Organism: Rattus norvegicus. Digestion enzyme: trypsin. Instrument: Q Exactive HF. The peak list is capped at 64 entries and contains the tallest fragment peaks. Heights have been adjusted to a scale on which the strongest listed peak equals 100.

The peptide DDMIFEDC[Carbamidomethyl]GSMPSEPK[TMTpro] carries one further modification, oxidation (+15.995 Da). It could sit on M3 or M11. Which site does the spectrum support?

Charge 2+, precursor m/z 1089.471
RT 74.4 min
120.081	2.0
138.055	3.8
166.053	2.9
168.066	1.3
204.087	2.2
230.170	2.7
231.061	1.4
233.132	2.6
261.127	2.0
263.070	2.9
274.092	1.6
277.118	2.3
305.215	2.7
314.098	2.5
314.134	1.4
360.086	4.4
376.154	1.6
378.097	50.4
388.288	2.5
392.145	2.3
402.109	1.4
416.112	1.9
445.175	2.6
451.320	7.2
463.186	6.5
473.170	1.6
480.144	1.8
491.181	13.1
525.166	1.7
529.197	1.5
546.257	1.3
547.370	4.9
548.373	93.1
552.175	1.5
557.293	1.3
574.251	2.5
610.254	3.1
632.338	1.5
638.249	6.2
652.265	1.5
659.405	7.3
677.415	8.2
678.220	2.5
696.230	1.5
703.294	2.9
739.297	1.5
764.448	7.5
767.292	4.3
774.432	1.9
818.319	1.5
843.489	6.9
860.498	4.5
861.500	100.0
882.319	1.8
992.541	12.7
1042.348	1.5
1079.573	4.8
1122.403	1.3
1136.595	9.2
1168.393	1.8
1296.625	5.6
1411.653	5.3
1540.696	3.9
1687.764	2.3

There is a fit between b3 at 378.097, b4 at 491.181 and y6 at 992.541 and M3, and none between b3 at 378.097, b4 at 491.181 and y6 at 992.541 and M11. The site of modification is M3; the peptide is DDM[Oxidation]IFEDC[Carbamidomethyl]GSMPSEPK[TMTpro].

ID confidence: 0.99
Ions assigned: 120.081 -> imm. F | 231.061 -> b2 | 233.132 -> int. M[Oxidation]I-CO | 261.127 -> int. M[Oxidation]I | 263.070 -> int. DM[Oxidation] | 277.118 -> int. FE | 305.215 -> cleaved tag | 314.098 -> b3-CH4SO | 314.134 -> int. PSE | 360.086 -> b3-H2O | 376.154 -> int. DM[Oxidation]I | 378.097 -> b3 | 392.145 -> int. FED | 445.175 -> int. MPSE | 451.320 -> y1 | 463.186 -> a4 | 473.170 -> b4-H2O | 491.181 -> b4 | 548.373 -> y2 | 552.175 -> int. FEDC[Carbamidomethyl] | 574.251 -> b5-CH4SO | 610.254 -> a5 | 638.249 -> b5 | 659.405 -> y3-H2O | 677.415 -> y3 | 703.294 -> b6-CH4SO | 739.297 -> a6 | 764.448 -> y4 | 767.292 -> b6 | 818.319 -> b7-CH4SO | 843.489 -> y5-H2O | 861.500 -> y5 | 882.319 -> b7 | 992.541 -> y6 | 1042.348 -> b8 | 1079.573 -> y7 | 1122.403 -> b10-CH4SO | 1136.595 -> y8 | 1168.393 -> b10-H2O | 1296.625 -> y9 | 1411.653 -> y10 | 1540.696 -> y11 | 1687.764 -> y12